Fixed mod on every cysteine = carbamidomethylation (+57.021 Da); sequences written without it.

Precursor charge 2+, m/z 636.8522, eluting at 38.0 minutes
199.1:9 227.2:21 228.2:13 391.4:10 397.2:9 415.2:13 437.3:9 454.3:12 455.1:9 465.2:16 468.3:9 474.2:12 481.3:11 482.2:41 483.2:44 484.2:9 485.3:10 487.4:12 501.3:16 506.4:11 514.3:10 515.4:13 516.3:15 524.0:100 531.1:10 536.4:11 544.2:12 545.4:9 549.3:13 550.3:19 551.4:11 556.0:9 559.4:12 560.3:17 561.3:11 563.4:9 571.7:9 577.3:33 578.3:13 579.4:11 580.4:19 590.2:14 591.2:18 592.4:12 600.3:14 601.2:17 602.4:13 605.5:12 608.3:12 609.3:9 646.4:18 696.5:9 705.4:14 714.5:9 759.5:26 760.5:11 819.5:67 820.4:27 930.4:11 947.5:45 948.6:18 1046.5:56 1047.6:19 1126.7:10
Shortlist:
  LLVQNQGEMIK (high)
Monoisotopic mass: 1271.6908 Da
Error: -0.7 ppm
Explained intensity: 49%
Cleavages seen: 8 of 10
Protein match: ADP/ATP translocase (TCDM_00508, V5BWX9)
Protein positions: 39-49
Measured neutral mass: 1271.690 Da
Labelled peaks:
* 524.0 = y9++
* 819.5 = y7+
* 1046.5 = y9+
* 947.5 = y8+
* 577.3 = y5+
* 820.4 = y7+ isotope
* 227.2 = b2+
* 580.4 = y10++
* 550.3 = b5-H2O+
* 1047.6 = y9+ isotope
* 948.6 = y8+ isotope
* 560.3 = y5-NH3+
* 705.4 = y6+
* 578.3 = y5+ isotope
* 474.2 = y8++
* 454.3 = b4+
* 930.4 = y8-NH3+
* 1126.7 = b10+
* 391.4 = y3+
* 199.1 = a2+
* 437.3 = b4-NH3+
* 696.5 = b6+

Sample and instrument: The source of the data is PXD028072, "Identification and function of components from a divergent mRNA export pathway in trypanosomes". The sample was sourced from Trypanosoma cruzi Dm28c. The study looks for protein interactors of the mRNA export factors TcSub2 and TceIF4AIII in Trypanosoma cruzi, to find new parts of the trypanosome mRNA maturation and export machinery. Each bait purification is paired with a wild-type control purification. Recorded for this sample: strain: Dm28c; genotype: wild type. Digestion protease: trypsin. Data were collected on LTQ Orbitrap XL ETD. Expect fragment mass errors of up to 0.5 m/z.